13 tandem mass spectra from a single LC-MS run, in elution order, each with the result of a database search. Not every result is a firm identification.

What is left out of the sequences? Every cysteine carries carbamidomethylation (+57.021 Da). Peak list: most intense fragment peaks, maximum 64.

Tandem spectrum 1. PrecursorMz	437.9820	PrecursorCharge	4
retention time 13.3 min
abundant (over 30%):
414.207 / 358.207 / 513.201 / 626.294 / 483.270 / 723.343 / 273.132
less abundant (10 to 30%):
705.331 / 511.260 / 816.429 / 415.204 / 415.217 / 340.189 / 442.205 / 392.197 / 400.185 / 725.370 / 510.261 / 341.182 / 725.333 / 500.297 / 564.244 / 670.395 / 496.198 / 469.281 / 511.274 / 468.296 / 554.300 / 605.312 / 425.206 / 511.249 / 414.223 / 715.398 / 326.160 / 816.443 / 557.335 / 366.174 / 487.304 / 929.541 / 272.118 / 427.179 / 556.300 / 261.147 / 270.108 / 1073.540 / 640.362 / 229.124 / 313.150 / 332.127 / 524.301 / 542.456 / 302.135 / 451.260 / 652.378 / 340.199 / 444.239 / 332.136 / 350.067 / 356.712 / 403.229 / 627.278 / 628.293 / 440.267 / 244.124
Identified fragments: y3 +PNK = 358.207; y5 +AK = 557.335; y7 +GT = 715.398; y8 +T = 816.443; y9 +L = 929.541; b4 = 511.260; b6 +PD = 723.343; y2-NH3 = 244.124; y3-NH3 = 341.182; y4-NH3 = 469.281; y6-H2O = 640.362; b6-H2O = 705.331; b10-H2O = 1073.540; a4 = 483.270; internal-LYH = 414.207; internal-YHPD = 513.201
Possible identities:
  PLYHPDPLTGTAKPNK	90%
PTMs: none
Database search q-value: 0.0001
Residues whose order the peaks leave open: P1-H4, P5-D6, G10-T11, A12-K13, P14-K16

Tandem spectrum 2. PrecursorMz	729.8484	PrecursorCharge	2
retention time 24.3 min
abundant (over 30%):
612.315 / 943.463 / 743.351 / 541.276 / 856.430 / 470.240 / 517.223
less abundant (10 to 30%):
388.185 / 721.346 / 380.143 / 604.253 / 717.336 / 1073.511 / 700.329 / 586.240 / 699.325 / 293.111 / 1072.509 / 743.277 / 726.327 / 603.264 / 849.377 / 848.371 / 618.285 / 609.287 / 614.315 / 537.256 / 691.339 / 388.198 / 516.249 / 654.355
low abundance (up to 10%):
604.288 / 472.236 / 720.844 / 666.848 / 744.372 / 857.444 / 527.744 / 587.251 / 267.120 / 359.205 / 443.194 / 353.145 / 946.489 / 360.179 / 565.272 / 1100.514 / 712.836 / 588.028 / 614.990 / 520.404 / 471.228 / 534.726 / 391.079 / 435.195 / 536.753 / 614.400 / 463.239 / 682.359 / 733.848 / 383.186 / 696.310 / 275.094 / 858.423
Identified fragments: no assignments
Possible identities: unknown

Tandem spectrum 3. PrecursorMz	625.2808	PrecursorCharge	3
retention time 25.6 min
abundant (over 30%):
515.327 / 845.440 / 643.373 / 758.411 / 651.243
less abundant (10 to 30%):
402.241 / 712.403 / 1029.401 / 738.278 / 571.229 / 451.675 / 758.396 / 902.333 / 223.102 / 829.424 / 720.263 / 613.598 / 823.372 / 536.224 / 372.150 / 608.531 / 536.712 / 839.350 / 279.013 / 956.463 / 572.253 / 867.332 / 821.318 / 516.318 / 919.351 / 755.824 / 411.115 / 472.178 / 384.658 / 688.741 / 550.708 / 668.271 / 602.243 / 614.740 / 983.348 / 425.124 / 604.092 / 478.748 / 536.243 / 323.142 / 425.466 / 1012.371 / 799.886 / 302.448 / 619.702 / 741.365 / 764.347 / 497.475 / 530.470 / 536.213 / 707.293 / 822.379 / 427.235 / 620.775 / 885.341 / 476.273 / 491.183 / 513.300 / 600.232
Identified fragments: y3 +QVR = 402.241; y4 +L = 515.327; y6 +N[Deamidated]Q = 758.411; y7 +S = 845.440; b5 = 600.232; b8 +WDQ = 1029.401; y8-NH3 = 956.463; b6-H2O(2+) = 384.658; b8-NH3 = 1012.371; a2 = 223.102; internal-PHDW = 536.224; internal-PHDWD = 651.243
Possible identities:
  YSPHDWDQSN[Deamidated]QLQVR	85%
PTMs: deamidation on N10
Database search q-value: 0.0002
Residues whose order the peaks leave open: Y1-D5, W6-Q8, N10-Q11, Q13-R15

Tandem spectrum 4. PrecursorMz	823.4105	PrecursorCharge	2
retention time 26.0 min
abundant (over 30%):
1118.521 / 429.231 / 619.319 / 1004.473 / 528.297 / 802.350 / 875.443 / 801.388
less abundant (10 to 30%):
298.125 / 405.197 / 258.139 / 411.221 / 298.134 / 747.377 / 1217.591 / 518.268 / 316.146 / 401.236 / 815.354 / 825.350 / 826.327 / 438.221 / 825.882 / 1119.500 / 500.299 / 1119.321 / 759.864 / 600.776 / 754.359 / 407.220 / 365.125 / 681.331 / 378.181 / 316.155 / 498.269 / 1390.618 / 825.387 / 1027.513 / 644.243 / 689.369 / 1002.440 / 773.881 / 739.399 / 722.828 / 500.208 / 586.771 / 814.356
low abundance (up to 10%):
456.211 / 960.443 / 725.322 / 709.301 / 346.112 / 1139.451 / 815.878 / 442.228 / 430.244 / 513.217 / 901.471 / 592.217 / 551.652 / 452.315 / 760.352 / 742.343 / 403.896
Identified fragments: y3 +EEK = 405.197; y4 +L = 518.268; y5 +T = 619.319; y6 +Q = 747.377; y7 +Q = 875.443; y7(2+) = 438.221; y8 +Q[Deamidated] = 1004.473; y9 +N = 1118.521; y10 +V = 1217.591; y13(2+) +TDL = 773.881; b3 +VTD = 316.146; b4 +L = 429.231; b5 +V = 528.297; b9 = 1027.513; y2-H2O = 258.139; y10-NH3(2+) = 600.776; b3-H2O = 298.134; b4-H2O = 411.221; b7-NH3 = 754.359; a4 = 401.236; a5 = 500.299; internal-DLVN = 442.228; internal-NQ[Deamidated]QQ = 500.208
Possible identities:
  VTDLVNQ[Deamidated]QQTLEEK	95%
PTMs: deamidation on Q7
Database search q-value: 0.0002
Residues whose order the peaks leave open: T2-D3, E12-K14

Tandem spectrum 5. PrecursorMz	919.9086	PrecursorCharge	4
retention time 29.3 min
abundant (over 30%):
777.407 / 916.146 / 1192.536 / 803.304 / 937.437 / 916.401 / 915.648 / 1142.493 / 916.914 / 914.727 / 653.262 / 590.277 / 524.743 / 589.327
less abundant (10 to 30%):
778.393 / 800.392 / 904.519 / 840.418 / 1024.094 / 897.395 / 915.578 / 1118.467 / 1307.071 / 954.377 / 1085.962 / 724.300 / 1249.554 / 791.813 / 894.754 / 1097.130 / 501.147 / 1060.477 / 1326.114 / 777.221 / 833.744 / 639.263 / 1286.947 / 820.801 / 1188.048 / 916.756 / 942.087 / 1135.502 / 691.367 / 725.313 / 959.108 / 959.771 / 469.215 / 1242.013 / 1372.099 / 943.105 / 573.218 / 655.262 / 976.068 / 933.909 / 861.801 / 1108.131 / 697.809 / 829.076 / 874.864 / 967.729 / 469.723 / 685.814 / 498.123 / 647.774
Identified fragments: y5 = 589.327; y7 +ST = 777.407; y8 +C = 937.437; y8(2+) = 469.215; y10(2+) +NQ = 590.277; y11(2+) +N[Deamidated] = 647.774; y28(3+) = 1060.477; b7 = 803.304; b11(2+) = 653.262; b15(2+) = 874.864; b19(2+) = 1085.962; b19(3+) = 724.300; b20(2+) +I = 1142.493; b22(2+) +VN[Deamidated] = 1249.554; b29(3+) = 1097.130; y9-NH3(2+) = 524.743; y11-NH3(2+) = 639.263; precursor-NH3(4+) = 915.648
Possible identities:
  CIHSSAM[Oxidation]PQNYQDSLGHEVIVN[Deamidated]NQCSTNSLQK	45%
  CIHSSAM[Oxidation]PQNYQDSLGHEVIVNNQCSTNSLQK as its M+1 isotope	20%
  CIHSSAM[Oxidation]PQNYQDSLGHEVIVNN[Deamidated]QCSTNSLQK	10%

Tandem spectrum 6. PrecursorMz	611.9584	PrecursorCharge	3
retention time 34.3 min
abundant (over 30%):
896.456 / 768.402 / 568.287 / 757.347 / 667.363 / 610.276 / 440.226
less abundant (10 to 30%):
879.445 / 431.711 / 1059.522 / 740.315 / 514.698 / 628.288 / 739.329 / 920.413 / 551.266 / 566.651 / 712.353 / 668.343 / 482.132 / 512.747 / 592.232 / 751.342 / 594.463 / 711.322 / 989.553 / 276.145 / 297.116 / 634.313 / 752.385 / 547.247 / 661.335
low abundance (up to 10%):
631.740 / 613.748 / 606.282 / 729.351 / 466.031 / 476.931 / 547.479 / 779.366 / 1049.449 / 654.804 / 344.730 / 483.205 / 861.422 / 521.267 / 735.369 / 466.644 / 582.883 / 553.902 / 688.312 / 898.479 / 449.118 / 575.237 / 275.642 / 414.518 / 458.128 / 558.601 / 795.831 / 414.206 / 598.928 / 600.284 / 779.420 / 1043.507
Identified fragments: y4 = 568.287; y5 +V = 667.363; y6 +T = 768.402; y7 +Q = 896.456; y8 +Y = 1059.522; b6 = 628.288; y4-NH3 = 551.266; y7-NH3 = 879.445; y7-NH3(2+) = 440.226; y8-H2O(2+) = 521.267; b6-H2O = 610.276; b7-H2O = 757.347; b8-H2O = 920.413; b9-NH3 = 1049.449; precursor-NH3(3+) = 606.282
Possible identities:
  ST[Dehydrated]ELTNFYQTVQQHR	10%
  STELT[Dehydrated]NFYQTVQQHR	10%
  S[Dehydrated]TELTNFYQTVQQHR	10%
  STE[Dehydrated]LTNFYQTVQQHR	5%

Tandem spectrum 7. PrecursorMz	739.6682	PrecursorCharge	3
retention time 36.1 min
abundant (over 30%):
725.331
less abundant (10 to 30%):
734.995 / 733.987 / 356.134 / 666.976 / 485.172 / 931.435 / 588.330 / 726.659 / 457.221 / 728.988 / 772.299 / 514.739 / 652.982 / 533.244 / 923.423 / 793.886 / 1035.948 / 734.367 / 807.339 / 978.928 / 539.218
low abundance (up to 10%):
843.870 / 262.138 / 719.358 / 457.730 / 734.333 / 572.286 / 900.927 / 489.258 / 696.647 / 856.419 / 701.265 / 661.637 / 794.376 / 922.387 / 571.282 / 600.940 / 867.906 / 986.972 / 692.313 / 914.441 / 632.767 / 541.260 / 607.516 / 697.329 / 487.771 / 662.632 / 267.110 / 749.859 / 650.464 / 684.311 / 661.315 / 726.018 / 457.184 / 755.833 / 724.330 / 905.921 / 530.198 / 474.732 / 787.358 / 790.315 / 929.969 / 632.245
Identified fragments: y2 +DK = 262.138; y4 +NL = 489.258; y5 +V = 588.330; y6 +M = 719.358; y7 +H = 856.419; y8(2+) +G = 457.221; y9(2+) +D = 514.739; y10(2+) +I = 571.282; y13(2+) +AK[Carbamyl]D = 749.859; y16(2+) +EFS = 931.435; y17(3+) +H = 666.976; b3 +SMH = 356.134; b4 +E = 485.172; b5 +F = 632.245; b7 +SA = 790.315; b18(2+) = 1035.948; b6-H2O = 701.265; b7-H2O = 772.299; b9-NH3(2+) = 530.198; a4 = 457.184; precursor-NH3(3+) = 733.987
Possible identities:
  SMHEFSAK[Carbamyl]DIDGHMVNLDK	85%
PTMs: carbamylation on K8
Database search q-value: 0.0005
Residues whose order the peaks leave open: S1-M2, K8-D9, N16-L17

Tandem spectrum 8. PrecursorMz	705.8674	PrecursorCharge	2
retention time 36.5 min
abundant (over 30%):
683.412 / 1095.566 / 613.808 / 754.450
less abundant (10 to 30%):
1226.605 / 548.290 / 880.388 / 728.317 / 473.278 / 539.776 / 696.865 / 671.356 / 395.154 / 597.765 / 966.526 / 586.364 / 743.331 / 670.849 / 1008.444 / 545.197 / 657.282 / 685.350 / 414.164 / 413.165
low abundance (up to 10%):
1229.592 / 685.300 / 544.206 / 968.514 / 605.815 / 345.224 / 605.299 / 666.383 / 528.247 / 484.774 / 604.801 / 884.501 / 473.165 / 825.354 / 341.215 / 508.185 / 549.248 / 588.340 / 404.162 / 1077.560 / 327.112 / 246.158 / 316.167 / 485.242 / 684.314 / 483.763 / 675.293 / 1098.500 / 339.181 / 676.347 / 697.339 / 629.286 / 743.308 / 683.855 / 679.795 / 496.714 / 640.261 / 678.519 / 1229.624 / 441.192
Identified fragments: y2 +AR = 246.158; y3 +V = 345.224; y4 +Q = 473.278; y5 +L = 586.364; y6 +P = 683.412; y7 +A = 754.450; y9 +T[Dehydrated]E = 966.526; y9(2+) = 483.763; y10 +E = 1095.566; y10(2+) = 548.290; y11 +M = 1226.605; y11(2+) = 613.808; b3 +ALM = 316.167; b5 +ET[Dehydrated] = 528.247; b6 +E = 657.282; b7 +A = 728.317; y6-NH3 = 666.383; y10-H2O = 1077.560; y10-NH3(2+) = 539.776; y11-H2O(2+) = 604.801; y11-NH3(2+) = 605.299; a6 = 629.286; precursor-H2O(2+) = 696.865; internal-LQV = 341.215; internal-ET[Dehydrated]EA = 413.165; internal-MET[Dehydrated]E = 473.165
Possible identities:
  ALMET[Dehydrated]EAPLQVAR	55%
  ALMETE[Dehydrated]APLQVAR	35%

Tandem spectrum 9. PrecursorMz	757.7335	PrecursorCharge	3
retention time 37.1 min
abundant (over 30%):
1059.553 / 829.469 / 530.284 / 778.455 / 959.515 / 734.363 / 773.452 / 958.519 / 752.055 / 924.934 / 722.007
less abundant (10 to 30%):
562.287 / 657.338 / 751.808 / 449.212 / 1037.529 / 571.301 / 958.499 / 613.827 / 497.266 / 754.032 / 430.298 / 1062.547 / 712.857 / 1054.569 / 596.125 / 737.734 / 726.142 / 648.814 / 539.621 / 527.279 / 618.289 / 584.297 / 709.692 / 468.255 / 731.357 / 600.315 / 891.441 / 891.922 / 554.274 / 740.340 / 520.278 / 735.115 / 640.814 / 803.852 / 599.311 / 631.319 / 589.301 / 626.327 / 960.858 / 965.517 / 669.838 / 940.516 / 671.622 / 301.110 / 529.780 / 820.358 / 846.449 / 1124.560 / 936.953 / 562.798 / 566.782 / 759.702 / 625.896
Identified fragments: y4 = 430.298; y8 = 829.469; y9 +E = 958.519; y10 +T = 1059.553; y10(2+) = 530.284; b7 = 940.516; b8 +N = 1054.569; b9(2+) +S = 571.301; b11(2+) +AT = 657.338; y12-H2O(2+) = 600.315; b8-NH3 = 1037.529; b9-NH3 = 1124.560; b9-H2O(2+) = 562.287; b11-NH3(2+) = 648.814; b12-H2O(2+) = 712.857; precursor-NH3(3+) = 752.055; internal-EGN = 301.110; internal-K[Carbamyl]YN = 449.212; y9+i = 959.515
Possible identities:
  IIIHEK[Carbamyl]YNSATEGNDIALVK	35%

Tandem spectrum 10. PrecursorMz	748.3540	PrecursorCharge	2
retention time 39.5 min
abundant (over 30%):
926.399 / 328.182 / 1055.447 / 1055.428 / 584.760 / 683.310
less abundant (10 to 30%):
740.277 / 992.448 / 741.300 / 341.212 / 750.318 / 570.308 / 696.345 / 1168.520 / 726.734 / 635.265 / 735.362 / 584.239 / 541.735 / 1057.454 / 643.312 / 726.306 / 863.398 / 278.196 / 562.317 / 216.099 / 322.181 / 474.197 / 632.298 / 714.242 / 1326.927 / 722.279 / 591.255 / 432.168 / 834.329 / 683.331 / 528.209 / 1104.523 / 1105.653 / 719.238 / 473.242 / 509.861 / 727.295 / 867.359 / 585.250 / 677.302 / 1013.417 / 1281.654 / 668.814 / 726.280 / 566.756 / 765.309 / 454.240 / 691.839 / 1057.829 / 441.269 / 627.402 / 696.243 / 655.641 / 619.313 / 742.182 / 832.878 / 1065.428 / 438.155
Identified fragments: y2 +FR = 322.181; y4 +M[Oxidation]D = 584.239; y5 +V = 683.310; y7 +N[Deamidated]Q = 926.399; y8 +E = 1055.447; y9 +I = 1168.520; y9(2+) = 584.760; b3 +VDI = 328.182; b4 +I = 441.269; b5 +E = 570.308; y5-CH4SO = 619.313; y9-CH4SO = 1104.523; y10-H2O(2+) = 632.298
Possible identities:
  VDIIEN[Deamidated]QVM[Oxidation]DFR	35%
  VDIIENQ[Deamidated]VM[Oxidation]DFR	20%

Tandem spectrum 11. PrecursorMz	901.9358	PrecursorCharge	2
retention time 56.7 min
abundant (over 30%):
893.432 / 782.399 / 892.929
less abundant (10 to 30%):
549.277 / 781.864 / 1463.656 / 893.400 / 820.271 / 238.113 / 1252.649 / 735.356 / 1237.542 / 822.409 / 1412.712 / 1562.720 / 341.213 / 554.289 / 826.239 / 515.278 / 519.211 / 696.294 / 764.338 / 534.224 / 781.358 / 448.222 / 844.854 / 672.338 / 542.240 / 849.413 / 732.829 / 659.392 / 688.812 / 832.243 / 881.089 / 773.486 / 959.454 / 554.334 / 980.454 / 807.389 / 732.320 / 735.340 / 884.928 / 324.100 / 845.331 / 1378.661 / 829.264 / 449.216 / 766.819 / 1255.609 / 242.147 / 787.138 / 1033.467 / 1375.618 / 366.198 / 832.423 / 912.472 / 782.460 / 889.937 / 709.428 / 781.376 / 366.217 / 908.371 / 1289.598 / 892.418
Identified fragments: y3 +SWR = 448.222; y4 +T = 549.277; y5 +W = 735.356; y7 +SA = 893.432; y12 = 1375.618; y14(2+) +VS = 781.376; b2 +QI = 242.147; b3 +V = 341.213; b5 +SS = 515.278; b10-NH3 = 980.454; precursor-H2O(2+) = 892.929
Possible identities:
  QIVSSQN[Ammonia-loss]GLSAWTSWR	35%
  QIVSSQ[Ammonia-loss]NGLSAWTSWR	25%

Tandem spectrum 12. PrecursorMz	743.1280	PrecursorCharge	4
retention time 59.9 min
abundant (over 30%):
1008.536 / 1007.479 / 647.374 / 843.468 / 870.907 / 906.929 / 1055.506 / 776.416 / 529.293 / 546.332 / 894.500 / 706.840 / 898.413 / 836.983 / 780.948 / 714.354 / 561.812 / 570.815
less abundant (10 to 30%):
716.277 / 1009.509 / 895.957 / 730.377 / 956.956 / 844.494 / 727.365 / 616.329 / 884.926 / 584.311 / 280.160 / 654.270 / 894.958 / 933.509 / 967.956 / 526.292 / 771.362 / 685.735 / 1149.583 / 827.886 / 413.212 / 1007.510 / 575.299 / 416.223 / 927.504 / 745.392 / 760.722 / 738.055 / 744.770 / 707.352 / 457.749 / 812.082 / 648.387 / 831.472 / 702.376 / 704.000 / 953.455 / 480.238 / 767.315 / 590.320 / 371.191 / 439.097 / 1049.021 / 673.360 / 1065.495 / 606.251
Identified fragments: y4 = 546.332; y5 +T = 647.374; y6 +E = 776.416; y13(2+) = 706.840; y14(2+) +E = 771.362; y16(2+) +AQ = 870.907; y18(2+) +TA = 956.956; y19(2+) +T = 1007.479; b4 = 413.212; b5 +L = 526.292; b6 +F = 673.360; b7 +G = 730.377; b8 +I = 843.468; y3-NH3 = 416.223; y8-H2O(2+) = 457.749; y20-NH3(2+) = 1055.506; b18-H2O(2+) = 895.957; b19-NH3(2+) = 953.455
Possible identities:
  VQGQLFGILTTAAQEGGHNDGVETIK[Carbamyl]SR	40%

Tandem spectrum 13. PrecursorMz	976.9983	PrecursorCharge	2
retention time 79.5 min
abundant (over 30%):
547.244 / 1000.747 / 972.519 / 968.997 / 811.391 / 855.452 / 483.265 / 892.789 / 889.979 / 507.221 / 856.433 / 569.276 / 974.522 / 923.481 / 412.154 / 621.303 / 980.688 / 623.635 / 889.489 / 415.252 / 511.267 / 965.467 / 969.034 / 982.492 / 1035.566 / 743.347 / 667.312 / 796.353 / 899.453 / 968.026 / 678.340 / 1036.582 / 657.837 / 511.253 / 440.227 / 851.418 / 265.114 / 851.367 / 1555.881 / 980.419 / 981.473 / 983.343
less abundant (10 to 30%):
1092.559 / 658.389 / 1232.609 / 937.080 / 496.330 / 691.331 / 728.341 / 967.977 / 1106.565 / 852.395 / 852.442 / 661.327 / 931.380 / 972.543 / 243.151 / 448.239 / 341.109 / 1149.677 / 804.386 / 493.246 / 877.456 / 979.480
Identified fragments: y4 = 507.221; y6 +AI = 691.331; y9 +PIA = 972.519; y16(2+) = 855.452; b4 = 440.227; b5 +A = 511.267; b7 +NW = 811.391; b5-H2O = 493.246; b8-NH3 = 851.367
Possible identities:
  WGPVANWGLPIAAINDMK	70%

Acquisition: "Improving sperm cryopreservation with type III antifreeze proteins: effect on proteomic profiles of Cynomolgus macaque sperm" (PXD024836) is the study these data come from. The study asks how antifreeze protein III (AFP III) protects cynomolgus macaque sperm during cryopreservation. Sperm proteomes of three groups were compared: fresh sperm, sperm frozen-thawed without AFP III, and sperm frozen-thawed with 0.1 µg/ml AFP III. The sample: organism: Macaca fascicularis; material: sperm. Digestion protease: trypsin. Mass spectrometer used: timsTOF Pro.